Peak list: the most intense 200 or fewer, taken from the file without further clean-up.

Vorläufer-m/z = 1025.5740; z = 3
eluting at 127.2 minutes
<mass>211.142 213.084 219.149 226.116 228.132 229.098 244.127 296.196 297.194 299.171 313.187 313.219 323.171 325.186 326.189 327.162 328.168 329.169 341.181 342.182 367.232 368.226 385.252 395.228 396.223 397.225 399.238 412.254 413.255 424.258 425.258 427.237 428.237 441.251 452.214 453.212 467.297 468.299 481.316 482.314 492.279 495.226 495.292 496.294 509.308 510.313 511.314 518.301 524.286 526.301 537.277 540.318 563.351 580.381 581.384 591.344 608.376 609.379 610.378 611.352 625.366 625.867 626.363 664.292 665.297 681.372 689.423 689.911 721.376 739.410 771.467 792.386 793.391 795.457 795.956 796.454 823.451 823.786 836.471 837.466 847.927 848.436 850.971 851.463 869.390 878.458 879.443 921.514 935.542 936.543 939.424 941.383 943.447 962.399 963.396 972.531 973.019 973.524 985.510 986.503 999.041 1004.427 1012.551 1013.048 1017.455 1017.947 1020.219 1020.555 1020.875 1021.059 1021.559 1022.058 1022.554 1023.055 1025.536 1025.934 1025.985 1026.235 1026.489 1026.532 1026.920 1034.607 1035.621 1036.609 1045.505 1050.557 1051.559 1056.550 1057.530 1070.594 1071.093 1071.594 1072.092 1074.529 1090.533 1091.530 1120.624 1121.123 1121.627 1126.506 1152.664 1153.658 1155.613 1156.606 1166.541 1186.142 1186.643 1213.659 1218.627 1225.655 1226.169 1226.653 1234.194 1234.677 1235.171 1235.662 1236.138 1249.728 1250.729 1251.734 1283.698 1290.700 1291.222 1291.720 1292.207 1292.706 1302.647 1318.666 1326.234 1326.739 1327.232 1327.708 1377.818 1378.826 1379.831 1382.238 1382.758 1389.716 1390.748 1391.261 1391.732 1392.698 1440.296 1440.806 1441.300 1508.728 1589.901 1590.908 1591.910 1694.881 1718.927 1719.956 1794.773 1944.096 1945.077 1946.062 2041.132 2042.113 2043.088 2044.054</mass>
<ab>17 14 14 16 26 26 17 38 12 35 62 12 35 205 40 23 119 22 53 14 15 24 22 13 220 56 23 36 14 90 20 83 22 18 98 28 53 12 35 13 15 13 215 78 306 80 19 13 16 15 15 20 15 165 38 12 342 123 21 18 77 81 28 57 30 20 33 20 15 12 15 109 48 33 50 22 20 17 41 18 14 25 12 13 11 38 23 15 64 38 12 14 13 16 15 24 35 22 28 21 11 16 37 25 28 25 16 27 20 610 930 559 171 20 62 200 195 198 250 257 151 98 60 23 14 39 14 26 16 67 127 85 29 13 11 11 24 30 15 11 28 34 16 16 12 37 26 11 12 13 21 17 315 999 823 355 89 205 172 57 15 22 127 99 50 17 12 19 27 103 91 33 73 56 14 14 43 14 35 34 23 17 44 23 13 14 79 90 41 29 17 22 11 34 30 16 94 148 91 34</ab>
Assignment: VPVQALPMVVPPQEPDKPPANVATTLPIR
Confidence: 0.99
Modifications: none
Molecular formula: C140H232N36O39S
Monoisotopic mass: 3073.6998 Da
Explained intensity: 52%
Backbone bonds with an ion: 15 of 28
Order not fixed by the main ion series: V1-V3, P7-M8, P12-Q13, P15-D16, P19-V22, A23-L26, P27-R29
Annotation:
1021.559,y19++ isotope
1021.059,y19++
1022.058,y19++ 2nd isotope
608.376,b6+
509.308,PVQAL internal
396.223,PVQA internal
495.292,b5+
1249.728,y12+
325.186,PVQ internal
1250.729,y12+ isotope
1022.554,y19++ 3rd isotope
580.381,a6+
1071.093,y20++ isotope
609.379,b6+ isotope
328.168,PMV internal
452.214,PPQE internal
1034.607,b10+
2041.132,y19+
424.258,b4+
1590.908,y15+ isotope
1071.594,y20++ 2nd isotope
427.237,PMVV internal
625.867,y12++ isotope
510.313,PVQAL internal isotope
1589.901,y15+
496.294,b5+ isotope
625.366,y12++
1377.818,y13+
1070.594,y20++
935.542,b9+
313.187,QAL internal
1251.734,y12+ 2nd isotope
664.292,PPQEPD internal
397.225,PVQA internal isotope
1378.826,y13+ isotope
467.297,a5+
341.181,PDK internal
795.956,y15++ isotope
836.471,b8+
1591.910,y15+ 2nd isotope
326.189,PVQ internal isotope
296.196,b3+
581.384,a6+ isotope
936.543,b9+ isotope
1012.551,y19-NH3++
412.254,VQAL internal
299.171,VQA internal
481.316,y4-NH3+
323.171,PPQ internal
1153.658,y11+ isotope
689.423,y13++
795.457,y15++
665.297,PPQEPD internal isotope
1072.092,y20++ 3rd isotope
626.363,y12++ 2nd isotope
1152.664,y11+
1326.234,y25++
1013.048,y19-NH3++ isotope
368.226,y3-NH3+
972.531,y18++
329.169,PMV internal isotope
428.237,PMVV internal isotope
796.454,y15++ 2nd isotope
385.252,y3+
1290.700,y24++
610.378,b6+ 2nd isotope
425.258,b4+ isotope
511.314,PVQAL internal 2nd isotope
441.251,LPMV internal
1718.927,y16+
524.286,PMVVP internal
771.467,y7+
413.255,VQAL internal isotope
342.182,LPM internal
1379.831,y13+ 2nd isotope
1225.655,y23-NH3++
482.314,y4-NH3+ isotope
850.971,y16-H2O++
591.344,b6-NH3+
468.299,a5+ isotope

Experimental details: Species in the dataset: Homo sapiens and Mus musculus. The proteins had been digested by trypsin. Instrument | Q Exactive.